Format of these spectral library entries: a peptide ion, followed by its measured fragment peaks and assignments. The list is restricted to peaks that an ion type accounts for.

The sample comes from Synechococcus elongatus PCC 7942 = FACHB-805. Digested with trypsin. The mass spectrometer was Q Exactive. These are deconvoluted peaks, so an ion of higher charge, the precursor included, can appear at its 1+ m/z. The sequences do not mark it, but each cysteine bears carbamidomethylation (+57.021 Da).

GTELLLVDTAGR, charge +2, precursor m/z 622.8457
112.087	67 = immonium R-NH3
131.081	133 = a2
141.066	405 = b2-H2O
158.092	101 = y1-NH3
159.077	256 = b2
175.119	462 = y1
232.140	72 = y2
270.108	616 = b3-H2O
288.119	420 = b3
303.177	84 = y3
326.244	130 = internal LLV
373.207	69 = a4
383.192	130 = b4-H2O
401.201	195 = b4
404.224	511 = y4
486.289	84 = a5
496.277	70 = b5-H2O
514.286	79 = b5
519.251	442 = y5
618.320	766 = y6
731.404	999 = y7
844.485	517 = y8
957.570	102 = y9
Estimated confidence: 99%

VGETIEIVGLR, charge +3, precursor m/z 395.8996
112.087	35 = immonium R-NH3
129.102	18 = a2
143.118	151 = internal GL-CO
157.097	97 = b2
158.092	157 = y1-NH3
159.077	35 = internal GE-CO
171.113	61 = internal GL
175.119	434 = y1
185.165	79 = internal IV-CO
187.071	90 = internal GE
187.144	104 = internal TI-CO
197.129	70 = internal TI-H2O
213.087	72 = internal ET-H2O
213.160	42 = internal IV
215.139	136 = internal TI
231.097	47 = internal ET
243.134	85 = internal IE
270.108	201 = internal GET-H2O
270.181	25 = internal IVG
271.174	79 = y2-NH3
286.140	81 = b3
288.119	144 = internal GET
288.203	63 = y2
326.172	43 = internal ETI-H2O
328.197	112 = y3-NH3
344.181	63 = internal ETI
345.224	999 = y3
369.176	163 = b4-H2O
387.187	139 = b4
401.203	41 = internal GETI
427.266	55 = y4-NH3
444.293	961 = y4
472.277	48 = a5
482.258	85 = b5-H2O
500.274	30 = b5
557.376	302 = y5
601.320	29 = a6
611.307	59 = b6-H2O
629.314	64 = b6
668.408	41 = y6-H2O
686.421	135 = y6
Estimated confidence: 99%

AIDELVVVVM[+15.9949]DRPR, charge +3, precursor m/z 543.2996
112.087	15 = immonium R-NH3
157.133	999 = a2
171.149	75 = internal VV-CO
175.119	62 = y1
185.128	251 = b2
185.165	34 = internal LV-CO
199.145	72 = internal VV
213.160	48 = internal LV
215.139	23 = internal EL-CO
217.082	74 = internal DE-CO
229.118	56 = internal ID
243.133	30 = internal EL
245.077	302 = internal DE
254.160	27 = y2-H2O
272.172	97 = y2
298.212	34 = internal VVV
300.155	117 = b3
312.227	21 = internal LVV
340.152	27 = internal IDE-H2O
342.202	19 = internal ELV
358.160	269 = internal IDE
401.202	12 = a4
411.247	14 = y3-NH3
411.298	12 = internal LVVV
428.272	236 = y3
429.196	44 = b4
457.229	133 = internal DELV
725.406	46 = y6-CH4SO
789.408	26 = y6
824.468	38 = y7-CH4SO
871.448	15 = y7-NH3
888.468	23 = y7
923.536	32 = y8-CH4SO
970.511	16 = y8-NH3
987.547	21 = y8
1379.758	49 = y12-CH4SO
1443.762	45 = y12
Estimated confidence: 99%

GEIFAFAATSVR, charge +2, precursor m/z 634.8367
120.081	552 = immonium F
157.109	13 = y1-H2O
158.092	42 = y1-NH3
159.077	213 = a2
175.119	286 = y1
187.071	558 = b2
187.108	18 = internal SV
191.118	165 = internal FA-CO
215.139	19 = internal EI-CO
219.113	234 = internal FA
226.118	20 = internal AAT-H2O
233.165	199 = internal IF-CO
243.135	26 = internal EI
244.131	13 = internal AAT
261.159	163 = internal IF
272.161	107 = a3
290.150	65 = internal AFA
300.155	508 = b3
332.198	68 = internal IFA
361.221	61 = y3
366.181	43 = internal FAF
445.241	45 = y4-NH3
462.268	166 = y4
490.266	25 = a5
518.261	30 = b5
533.303	427 = y5
604.342	581 = y6
751.409	999 = y7
822.446	879 = y8
969.515	733 = y9
1082.595	85 = y10
Estimated confidence: 99%

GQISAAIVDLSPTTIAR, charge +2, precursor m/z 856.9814
131.082	13 = internal SA-CO
141.066	50 = internal SA-H2O
143.081	15 = internal AA
157.133	25 = internal AI-CO
158.092	38 = a2
159.077	62 = internal SA
169.061	194 = b2-NH3
173.128	29 = internal IS-CO
175.119	165 = y1
183.113	46 = internal IS-H2O
185.092	42 = internal SP
185.129	47 = internal AI
186.087	758 = b2
197.129	43 = internal TI-H2O
201.124	79 = internal IS
212.103	111 = internal SAA-H2O
213.161	30 = internal IV
214.156	20 = internal QI-CO
215.139	54 = internal TI
229.131	13 = y2-NH3
230.113	138 = internal SAA
242.150	42 = internal QI
246.156	54 = y2
254.150	165 = internal ISA-H2O
256.164	45 = internal AAI
272.161	56 = internal ISA
299.171	172 = b3
343.198	186 = internal ISAA
359.240	36 = y3
368.192	37 = b4-H2O
386.204	75 = b4
400.220	31 = internal QISA
439.228	40 = b5-H2O
457.240	67 = b5
500.283	65 = a6
510.266	96 = b6-H2O
511.256	51 = b6-NH3
528.278	202 = b6
623.352	63 = b7-H2O
641.361	92 = b7
658.388	340 = y6
745.421	452 = y7
973.532	619 = y9
1072.600	999 = y10
1185.685	557 = y11
1256.719	477 = y12
1327.752	143 = y13
1414.794	176 = y14
Estimated confidence: 99%

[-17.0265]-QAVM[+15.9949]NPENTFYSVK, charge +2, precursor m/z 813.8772
120.081	368 = immonium F
129.102	213 = y1-H2O
130.086	209 = y1-NH3
136.076	355 = immonium Y
147.113	415 = y1
183.077	35 = b2
246.181	132 = y2
254.150	193 = a3
282.144	623 = b3
333.213	288 = y3
341.146	138 = internal NPE
361.154	105 = internal VM[+15.9949]N
429.179	467 = b4
442.195	77 = internal PENT
479.224	98 = b5-CH4SO
496.276	222 = y4
543.221	92 = b5
643.343	128 = y5
744.395	111 = y6
858.437	74 = y7
987.473	79 = y8
1067.506	41 = y9-NH3
1084.530	999 = y9
1198.575	167 = y10
Estimated confidence: 99%